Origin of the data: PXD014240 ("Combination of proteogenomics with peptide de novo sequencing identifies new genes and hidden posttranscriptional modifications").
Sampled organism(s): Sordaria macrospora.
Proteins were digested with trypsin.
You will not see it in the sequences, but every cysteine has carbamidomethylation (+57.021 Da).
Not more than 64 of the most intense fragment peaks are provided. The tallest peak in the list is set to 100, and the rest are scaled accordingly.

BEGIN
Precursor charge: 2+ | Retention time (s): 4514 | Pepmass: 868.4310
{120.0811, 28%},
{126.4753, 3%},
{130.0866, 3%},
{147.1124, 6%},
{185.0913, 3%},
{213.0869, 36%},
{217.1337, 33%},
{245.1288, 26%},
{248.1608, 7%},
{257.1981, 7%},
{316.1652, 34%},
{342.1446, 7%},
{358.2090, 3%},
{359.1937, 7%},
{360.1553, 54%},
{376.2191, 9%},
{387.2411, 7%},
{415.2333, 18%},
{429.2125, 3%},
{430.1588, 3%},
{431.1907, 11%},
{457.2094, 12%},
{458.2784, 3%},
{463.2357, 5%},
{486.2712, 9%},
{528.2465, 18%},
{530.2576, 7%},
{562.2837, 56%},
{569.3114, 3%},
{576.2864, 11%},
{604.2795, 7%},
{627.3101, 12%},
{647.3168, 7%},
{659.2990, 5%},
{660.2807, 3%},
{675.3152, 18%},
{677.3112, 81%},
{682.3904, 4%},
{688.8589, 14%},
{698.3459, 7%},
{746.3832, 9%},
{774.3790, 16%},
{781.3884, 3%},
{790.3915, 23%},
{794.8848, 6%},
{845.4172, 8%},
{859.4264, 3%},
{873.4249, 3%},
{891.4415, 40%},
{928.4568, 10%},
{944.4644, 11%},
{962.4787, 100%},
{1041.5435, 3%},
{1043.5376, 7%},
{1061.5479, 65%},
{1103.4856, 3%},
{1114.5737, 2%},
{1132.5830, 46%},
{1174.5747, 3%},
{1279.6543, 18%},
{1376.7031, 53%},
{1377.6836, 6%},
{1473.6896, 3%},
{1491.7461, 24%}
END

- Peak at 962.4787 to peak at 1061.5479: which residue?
  gap=99.0692; residue=valine (V); residue mass=99.0684

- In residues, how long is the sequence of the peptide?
  16 residues in total.

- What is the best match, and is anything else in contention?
  FPDPFAVATIN(+0.98)GEQTK (almost certain, 99%)

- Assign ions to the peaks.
  120.08 [F immonium] | 130.09 [y1-17] | 147.11 [y1] | 185.09 [internal PD-28] | 213.09 [internal PD] | 217.13 [a2] | 245.13 [b2] | 248.16 [y2] | 316.17 [internal PFA] | 342.14 [b3-18] | 358.21 [y3-18] | 359.19 [y3-17] | 360.16 [b3] | 376.22 [y3] | 415.23 [internal PFAV] | 429.21 [a4] | 430.16 [internal N(+0.98)GEQ] | 431.19 [internal DPFA] | 457.21 [b4] | 486.27 [internal PFAVA] | 528.25 [internal PDPFA] | 562.28 [y5] | 604.28 [b5] | 627.31 [internal PDPFAV] | 647.32 [a6] | 659.30 [y6-18] | 660.28 [y6-17] | 675.32 [b6] | 677.31 [y6] | 688.86 [y13^2] | 746.38 [a7] | 774.38 [b7] | 790.39 [y7] | 845.42 [b8] | 859.43 [precursor-18^2] | 873.42 [y8-18] | 891.44 [y8] | 928.46 [b9-18] | 944.46 [y9-18] | 962.48 [y9] | 1041.54 [b10-18] | 1043.54 [y10-18] | 1061.55 [y10] | 1114.57 [y11-18] | 1132.58 [y11] | 1174.57 [b11] | 1279.65 [y12] | 1376.70 [y13] | 1491.75 [y14]

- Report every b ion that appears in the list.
  b2, b3, b4, b5, b6, b7, b8 and b11.

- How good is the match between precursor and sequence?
  Against the calculated m/z of 868.4305, the error is +0.6 ppm.

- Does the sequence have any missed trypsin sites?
  Count: 0.